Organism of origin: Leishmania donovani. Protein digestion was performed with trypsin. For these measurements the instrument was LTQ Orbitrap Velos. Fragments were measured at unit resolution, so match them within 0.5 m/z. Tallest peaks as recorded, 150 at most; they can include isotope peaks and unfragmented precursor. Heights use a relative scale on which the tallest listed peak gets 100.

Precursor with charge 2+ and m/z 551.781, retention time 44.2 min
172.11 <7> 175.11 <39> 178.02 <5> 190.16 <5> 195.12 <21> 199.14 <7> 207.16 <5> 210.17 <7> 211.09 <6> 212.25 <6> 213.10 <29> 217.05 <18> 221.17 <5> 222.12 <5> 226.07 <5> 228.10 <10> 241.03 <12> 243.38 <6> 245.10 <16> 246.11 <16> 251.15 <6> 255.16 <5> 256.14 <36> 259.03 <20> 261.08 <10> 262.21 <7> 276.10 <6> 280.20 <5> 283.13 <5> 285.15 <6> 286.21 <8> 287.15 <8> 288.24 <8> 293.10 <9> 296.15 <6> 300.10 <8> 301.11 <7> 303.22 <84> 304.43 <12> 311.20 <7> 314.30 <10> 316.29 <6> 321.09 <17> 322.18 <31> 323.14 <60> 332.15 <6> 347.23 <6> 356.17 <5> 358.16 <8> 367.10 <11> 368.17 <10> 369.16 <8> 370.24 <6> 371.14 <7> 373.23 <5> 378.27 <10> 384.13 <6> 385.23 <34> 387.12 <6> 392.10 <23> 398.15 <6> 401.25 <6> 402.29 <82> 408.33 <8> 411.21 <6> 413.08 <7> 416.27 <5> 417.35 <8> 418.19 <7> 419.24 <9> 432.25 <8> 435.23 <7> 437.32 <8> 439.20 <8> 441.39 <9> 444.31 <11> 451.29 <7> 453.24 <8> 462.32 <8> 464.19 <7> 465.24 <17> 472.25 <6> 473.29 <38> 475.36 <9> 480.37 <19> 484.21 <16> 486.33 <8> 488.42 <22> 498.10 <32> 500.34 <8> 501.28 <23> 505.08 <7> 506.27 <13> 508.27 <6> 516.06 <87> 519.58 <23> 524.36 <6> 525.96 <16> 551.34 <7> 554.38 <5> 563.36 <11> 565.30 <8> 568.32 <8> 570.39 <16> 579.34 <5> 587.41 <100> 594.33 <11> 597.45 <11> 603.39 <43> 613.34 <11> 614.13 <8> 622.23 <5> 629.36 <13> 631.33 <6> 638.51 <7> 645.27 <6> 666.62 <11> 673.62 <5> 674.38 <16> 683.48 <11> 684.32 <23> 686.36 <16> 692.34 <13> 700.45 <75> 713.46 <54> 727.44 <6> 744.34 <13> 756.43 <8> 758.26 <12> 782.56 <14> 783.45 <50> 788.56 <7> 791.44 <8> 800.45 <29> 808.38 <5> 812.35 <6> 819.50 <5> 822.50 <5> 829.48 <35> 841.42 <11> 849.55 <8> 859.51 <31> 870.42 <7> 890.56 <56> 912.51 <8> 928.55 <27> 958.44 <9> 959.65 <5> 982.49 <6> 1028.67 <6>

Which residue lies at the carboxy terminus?
That is arginine (R).

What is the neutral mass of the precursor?
Mass (neutral) 1101.547 Da, computed as (m/z − 1.00728) × 2.

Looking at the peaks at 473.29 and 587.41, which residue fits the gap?
A difference of 114.12 is observed; it matches asparagine (N), residue mass 114.04.

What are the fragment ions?
y1 175.11; b3-H2O 256.14; y2-NH3 286.21; y2 303.22; b4-H2O or y3-NH3 385.23; y3 402.29; y4 473.29; y5 587.41; b7-NH3 684.32; y6 700.45; b8 800.45; y7 829.48; b9 928.55; y8 958.44

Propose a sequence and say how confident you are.
GSEELNAVQR
Est. probability: 99%
Competing matches: none